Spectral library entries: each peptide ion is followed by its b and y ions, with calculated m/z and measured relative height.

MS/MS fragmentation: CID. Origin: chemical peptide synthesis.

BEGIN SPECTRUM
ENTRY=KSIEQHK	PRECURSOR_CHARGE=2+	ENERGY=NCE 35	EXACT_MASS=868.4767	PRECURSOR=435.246
mass,Height,label
284.172,105,y2
362.193,105,b6++
371.198,315,y6++
412.230,105,y3
458.261,105,b4
541.273,105,y4
586.320,105,b5
654.357,53,y5
723.378,579,b6
741.389,999,y6
END SPECTRUM

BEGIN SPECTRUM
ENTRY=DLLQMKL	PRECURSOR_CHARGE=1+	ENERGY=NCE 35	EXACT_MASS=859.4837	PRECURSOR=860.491
mass,Height,label
260.197,120,y2
342.202,360,b3
391.237,230,y3
470.261,509,b4
519.296,170,y4
601.301,999,b5
632.380,250,y5
729.396,519,b6
745.464,689,y6
END SPECTRUM

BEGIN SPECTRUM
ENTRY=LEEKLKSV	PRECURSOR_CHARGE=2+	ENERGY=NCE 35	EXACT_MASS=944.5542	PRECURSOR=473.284
mass,Height,label
205.118,235,y2
243.134,431,b2
333.213,98,y3
352.221,196,y6++
371.229,157,b6++
372.177,118,b3
414.745,568,b7++
416.742,118,y7++
446.297,196,y4
500.271,98,b4
574.392,176,y5
613.356,196,b5
703.435,999,y6
741.451,411,b6
828.483,39,b7
832.477,118,y7
END SPECTRUM

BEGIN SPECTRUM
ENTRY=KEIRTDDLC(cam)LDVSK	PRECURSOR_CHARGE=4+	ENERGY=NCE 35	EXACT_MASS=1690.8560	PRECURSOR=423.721
mass,Height,label
224.624,57,y4++
234.145,57,y2
281.166,114,y5++
324.510,57,b8+++
333.213,228,y3
361.181,143,y6++
377.854,514,b9+++
415.548,57,b10+++
429.719,314,b7++
448.240,571,y4
453.891,200,b11+++
486.261,714,b8++
515.924,57,b13+++
521.928,114,y13+++
561.324,514,y5
566.277,999,b9++
622.819,143,b10++
680.332,143,b11++
721.355,86,y6
END SPECTRUM

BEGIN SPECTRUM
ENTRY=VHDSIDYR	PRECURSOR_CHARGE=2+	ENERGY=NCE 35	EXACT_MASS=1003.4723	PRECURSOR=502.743
mass,Height,label
220.100,80,b4++
237.135,280,b2
334.156,10,b6++
338.182,999,y2
352.162,70,b3
439.194,40,b4
453.209,340,y3
552.278,30,b5
566.293,10,y4
653.325,100,y5
667.305,699,b6
768.352,460,y6
END SPECTRUM

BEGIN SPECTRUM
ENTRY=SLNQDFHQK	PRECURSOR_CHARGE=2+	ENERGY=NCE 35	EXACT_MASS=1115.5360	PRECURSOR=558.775
mass,Height,label
201.123,170,b2
275.171,120,y2
315.166,20,b3
401.696,20,y6++
412.230,130,y3
443.225,30,b4
458.717,999,y7++
485.723,10,b8++
515.259,100,y8++
674.326,270,y5
705.320,20,b6
802.384,170,y6
842.379,220,b7
916.427,360,y7
970.438,90,b8
END SPECTRUM

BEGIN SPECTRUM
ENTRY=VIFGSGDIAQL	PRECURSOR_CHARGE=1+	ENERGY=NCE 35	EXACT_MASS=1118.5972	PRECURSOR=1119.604
mass,Height,label
559.309,60,y5
616.330,30,y6
676.330,150,b7
703.362,30,y7
760.384,150,y8
789.414,450,b8
860.451,529,b9
907.452,410,y9
988.510,999,b10
1020.536,10,y10
END SPECTRUM

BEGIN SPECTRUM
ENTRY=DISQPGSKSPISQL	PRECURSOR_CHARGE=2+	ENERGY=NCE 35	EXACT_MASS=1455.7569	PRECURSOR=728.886
mass,Height,label
229.118,70,b2
260.160,20,y2
316.150,30,b3
347.193,80,y3
444.209,80,b4
499.251,150,b10++
507.285,100,y10++
541.262,20,b5
555.793,40,b11++
557.329,150,y5
571.314,40,y11++
598.283,849,b6
599.309,80,b12++
614.830,200,y12++
644.361,90,y6
663.338,310,b13++
671.372,20,y13++
685.315,50,b7
772.456,70,y7
813.410,40,b8
859.488,20,y8
900.442,170,b9
916.510,40,y9
997.495,30,b10
1013.563,999,y10
1110.579,300,b11
1141.621,10,y11
1197.611,100,b12
1228.653,10,y12
END SPECTRUM

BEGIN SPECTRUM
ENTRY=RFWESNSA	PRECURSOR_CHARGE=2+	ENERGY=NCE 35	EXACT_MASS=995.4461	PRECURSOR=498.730
mass,Height,label
177.087,30,y2
291.130,20,y3
304.177,20,b2
378.162,50,y4
410.690,40,b6++
454.206,719,b7++
490.256,999,b3
507.205,10,y5
619.299,110,b4
706.331,30,b5
820.374,100,b6
907.406,40,b7
END SPECTRUM

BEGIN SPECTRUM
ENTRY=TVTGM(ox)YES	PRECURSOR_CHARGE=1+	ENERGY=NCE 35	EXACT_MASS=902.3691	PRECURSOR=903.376
mass,Height,label
398.156,40,y3
506.228,100,b5
545.191,70,y4
602.213,100,y5
669.291,170,b6
703.260,999,y6
798.334,529,b7
END SPECTRUM

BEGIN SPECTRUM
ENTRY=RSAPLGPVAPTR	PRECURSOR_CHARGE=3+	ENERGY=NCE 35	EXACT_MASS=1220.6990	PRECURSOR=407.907
mass,Height,label
187.113,40,y3++
206.619,30,b4++
222.632,50,y4++
263.161,20,b5++
276.167,10,y2
291.672,160,b6++
315.178,40,b3
320.692,999,y6++
340.198,260,b7++
349.203,609,y7++
373.219,539,y3
389.732,370,b8++
412.230,20,b4
425.251,450,b9++
444.257,390,y4
525.314,330,b5
543.325,130,y5
582.336,679,b6
640.378,90,y6
697.399,30,y7
778.457,50,b8
END SPECTRUM